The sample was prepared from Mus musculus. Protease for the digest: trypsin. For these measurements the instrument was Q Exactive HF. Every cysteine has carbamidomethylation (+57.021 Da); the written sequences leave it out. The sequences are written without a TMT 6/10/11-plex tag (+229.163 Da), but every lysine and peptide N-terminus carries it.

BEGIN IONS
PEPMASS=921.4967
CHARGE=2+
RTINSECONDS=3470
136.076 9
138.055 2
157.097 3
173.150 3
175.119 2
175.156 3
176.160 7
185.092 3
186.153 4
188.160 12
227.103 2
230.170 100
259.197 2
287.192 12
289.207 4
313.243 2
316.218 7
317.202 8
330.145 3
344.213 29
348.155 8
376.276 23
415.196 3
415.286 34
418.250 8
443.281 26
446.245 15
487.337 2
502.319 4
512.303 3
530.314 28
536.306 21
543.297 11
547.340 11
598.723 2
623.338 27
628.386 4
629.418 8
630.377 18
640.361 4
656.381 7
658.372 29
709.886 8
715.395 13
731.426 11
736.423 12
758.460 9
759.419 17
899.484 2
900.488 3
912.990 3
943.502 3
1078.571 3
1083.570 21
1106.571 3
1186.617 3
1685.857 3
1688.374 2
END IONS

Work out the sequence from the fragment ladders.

The precursor's neutral mass is 1840.979 Da, given m/z 921.4967 and charge 2+.

y ions, from the C-terminus, starting at water plus a proton (19.018):
y1 376.276: +357.258 = K(+229.16)
y2 536.306: +160.030 = C(+57.02)
y3 623.338: +87.032 = S
y4 736.423: +113.085 = L/I
y5 899.484: +163.061 = Y
y7 1083.570: +184.086 = a gap consistent with P + S
Remainder from the last y ion to MH+: 758.42 = an unread stretch

b ions in order from the N-terminus, measured from a proton (1.007):
b1 287.192: +286.185 = G with the terminal +229.16
b2 344.213: +57.021 = G
b3 443.281: +99.068 = V
b4 530.314: +87.033 = S
b5 658.372: +128.058 = Q
b6 759.419: +101.047 = T
b8 943.502: +184.083 = a gap consistent with P + S
b9 1106.571: +163.069 = Y

Together the steps give GGVSQT[184.083]YLSCK, with each open stretch written as its mass. Read L as L or I.

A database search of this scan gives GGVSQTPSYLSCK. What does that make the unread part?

PS weighs 184.085, for the gap of 184.083.
Calculated mass 1840.976 Da; observed 1840.979 Da.

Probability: 99%
Identified fragments: y1 at 376.276 | y2 at 536.306 | y3 at 623.338 | y4 at 736.423 | y5 at 899.484 | y7 at 1083.570 | b1 at 287.192 | b2 at 344.213 | b3 at 443.281 | b4 at 530.314 | b5 at 658.372 | b6 at 759.419 | b8 at 943.502 | b9 at 1106.571 | b4-18 at 512.303 | b5-18 at 640.361 | a1 at 259.197 | a2 at 316.218 | a3 at 415.286 | a4 at 502.319 | a5 at 630.377 | a6 at 731.426 | a9 at 1078.571 | precursor-17(2+) at 912.990 | int. GV at 157.097 | int. PS at 185.092 | int. PSY-18 at 330.145 | int. PSY at 348.155 | imm(Y) at 136.076 | cleaved tag at 230.170 | y5 M+1 at 900.488